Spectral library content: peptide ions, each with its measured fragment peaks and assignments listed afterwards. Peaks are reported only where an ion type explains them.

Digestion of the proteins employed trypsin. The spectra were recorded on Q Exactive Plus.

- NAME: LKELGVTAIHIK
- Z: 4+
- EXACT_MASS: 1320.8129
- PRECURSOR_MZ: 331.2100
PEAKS
102.055 = 6 = immonium E; 110.071 = 61 = immonium H; 129.102 = 100 = y1-H2O+; 130.086 = 20 = y1-NH3+; 147.112 = 26 = y1+
242.186 = 21 = b2+; 260.196 = 21 = y2+; 322.187 = 31 = AIH internal; 343.234 = 22 = a3+; 364.234 = 7 = IHI internal
371.226 = 19 = b3+; 397.255 = 42 = y3+; 423.234 = 28 = TAIH internal; 428.251 = 25 = KELG internal; 435.272 = 9 = AIHI internal
510.340 = 62 = y4+; 541.331 = 11 = b5+; 581.375 = 42 = y5+; 682.421 = 29 = y6+
Match confidence: 0.99

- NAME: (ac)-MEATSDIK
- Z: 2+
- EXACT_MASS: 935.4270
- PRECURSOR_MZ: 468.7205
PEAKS
74.060 = 23 = immonium T; 84.045 = 30 = immonium E-H2O; 84.081 = 37 = immonium K-NH3; 86.097 = 100 = immonium L/I; 102.055 = 55 = immonium E
104.053 = 45 = immonium M; 129.102 = 42 = y1-H2O+; 130.086 = 8 = y1-NH3+; 146.063 = 74 = a1+; 147.113 = 46 = y1+
155.081 = 6 = AT-H2O internal; 173.092 = 8 = AT internal; 174.058 = 35 = b1+; 260.197 = 39 = y2+; 303.100 = 8 = b2+
304.113 = 7 = TSD internal; 375.149 = 6 = ATSD internal; 375.223 = 5 = y3+; 462.253 = 16 = y4+; 563.306 = 32 = y5+
634.338 = 21 = y6+; 745.363 = 9 = y7-H2O+; 763.377 = 17 = y7+
Match confidence: 0.99

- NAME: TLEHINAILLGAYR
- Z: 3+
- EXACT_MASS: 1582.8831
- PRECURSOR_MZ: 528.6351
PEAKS
110.071 = 12 = immonium H; 136.075 = 17 = immonium Y; 175.119 = 14 = y1+; 187.144 = 4 = a2+; 284.197 = 4 = LLG internal
321.156 = 8 = y2-NH3+; 380.194 = 4 = LEH internal; 409.219 = 5 = y3+; 436.232 = 4 = HINA internal; 449.209 = 4 = y4-NH3+
466.240 = 100 = y4+; 481.241 = 12 = b4+; 579.322 = 57 = y5+; 594.322 = 4 = b5+; 692.408 = 50 = y6+
708.365 = 12 = b6+; 751.409 = 5 = a7+; 779.402 = 62 = b7+; 875.460 = 4 = b8-NH3+; 892.493 = 28 = b8+
1005.570 = 4 = b9+
Match confidence: 0.99